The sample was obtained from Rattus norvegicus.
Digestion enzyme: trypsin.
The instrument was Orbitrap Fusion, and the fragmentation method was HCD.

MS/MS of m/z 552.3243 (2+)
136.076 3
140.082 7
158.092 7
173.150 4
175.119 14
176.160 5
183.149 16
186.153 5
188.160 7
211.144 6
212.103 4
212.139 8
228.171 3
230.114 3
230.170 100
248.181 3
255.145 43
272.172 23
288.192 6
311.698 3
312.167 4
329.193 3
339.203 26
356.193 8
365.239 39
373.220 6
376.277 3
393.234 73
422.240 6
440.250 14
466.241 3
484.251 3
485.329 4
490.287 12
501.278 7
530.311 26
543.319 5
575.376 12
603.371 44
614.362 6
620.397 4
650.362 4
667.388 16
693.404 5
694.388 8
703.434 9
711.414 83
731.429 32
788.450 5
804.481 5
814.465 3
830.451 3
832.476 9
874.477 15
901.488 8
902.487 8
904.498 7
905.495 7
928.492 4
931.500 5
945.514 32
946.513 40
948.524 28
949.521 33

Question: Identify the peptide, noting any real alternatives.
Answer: (+229.16)-YPIQTPR (near certain, 99%)

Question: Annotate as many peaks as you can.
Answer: imm Y (136.076); y1-NH3 (158.092); y1 (175.119); int. PI-CO (183.149); int. PI (211.144); int. QT-H2O (212.103); int. QT (230.114); tag ion (230.170); y2-NH3 (255.145); y2 (272.172); int. PIQ (339.203); y3-NH3 (356.193); a1 (365.239); y3 (373.220); b1 (393.234); int. PIQT (440.250); y4-NH3 (484.251); b2 (490.287); y4 (501.278); p-H2O^2 (543.319); a3 (575.376); b3 (603.371); y5 (614.362); y6-H2O (693.404); y6-NH3 (694.388); a4 (703.434); y6 (711.414); b4 (731.429); a5 (804.481); b5-H2O (814.465); b5 (832.476)

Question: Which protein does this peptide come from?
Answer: Neurocan core protein (Ncan, P55067), residues 315 to 321; the same sequence is also encoded elsewhere (other genes: 1).

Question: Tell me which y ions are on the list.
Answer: y1, y2, y3, y4, y5 and y6.